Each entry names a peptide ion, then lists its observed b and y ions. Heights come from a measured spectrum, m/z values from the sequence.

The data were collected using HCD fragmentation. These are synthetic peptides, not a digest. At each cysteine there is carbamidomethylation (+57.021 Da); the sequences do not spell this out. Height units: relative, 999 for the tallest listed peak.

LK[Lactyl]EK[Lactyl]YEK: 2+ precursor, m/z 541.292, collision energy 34
147.113 (163) = y_1
276.155 (97) = y_2
314.207 (263) = b_2
322.187 (5) = b_4²⁺
439.219 (243) = y_3
443.250 (85) = b_3
484.750 (166) = y_6²⁺
639.335 (271) = y_4
643.366 (62) = b_4
768.377 (999) = y_5
806.429 (19) = b_5
935.472 (11) = b_6
968.494 (715) = y_6

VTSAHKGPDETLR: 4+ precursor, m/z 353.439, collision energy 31
144.605 (2) = y_2²⁺
175.119 (374) = y_1
195.129 (18) = y_3²⁺
201.123 (73) = b_2
288.155 (24) = b_3
298.487 (22) = b_9³⁺
317.164 (33) = y_5²⁺
351.521 (282) = y_9³⁺
365.690 (130) = y_6²⁺
375.200 (313) = y_10³⁺
389.251 (359) = y_3
404.211 (596) = y_11³⁺
437.893 (999) = y_12³⁺
447.227 (7) = b_9²⁺
458.248 (291) = y_8²⁺
496.251 (12) = b_5
511.749 (15) = b_10²⁺
518.293 (429) = y_4
526.778 (522) = y_9²⁺
562.296 (575) = y_10²⁺
605.812 (482) = y_11²⁺
633.320 (145) = y_5
681.368 (9) = b_7
730.373 (67) = y_6
787.394 (351) = y_7
915.489 (169) = y_8
1052.548 (5) = y_9

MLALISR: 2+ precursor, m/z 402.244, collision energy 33
175.119 (267) = y_1
244.663 (7) = y_4²⁺
245.132 (99) = b_2
262.151 (4) = y_2
280.182 (6) = y_5²⁺
316.169 (26) = b_3
375.235 (103) = y_3
488.319 (193) = y_4
542.337 (29) = b_5
559.356 (999) = y_5
672.440 (373) = y_6

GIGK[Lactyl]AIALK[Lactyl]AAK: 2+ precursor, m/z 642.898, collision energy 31
147.113 (463) = y_1
171.113 (531) = b_2
218.150 (163) = y_2
228.134 (136) = b_3
289.187 (173) = y_3
398.750 (34) = b_8²⁺
428.250 (214) = b_4
489.303 (229) = y_4
498.808 (4) = b_9²⁺
499.287 (312) = b_5
529.334 (14) = y_9²⁺
534.327 (15) = b_10²⁺
557.845 (34) = y_10²⁺
673.424 (544) = y_6
683.409 (67) = b_7
786.508 (598) = y_7
857.545 (999) = y_8
996.609 (4) = b_9
1114.683 (238) = y_10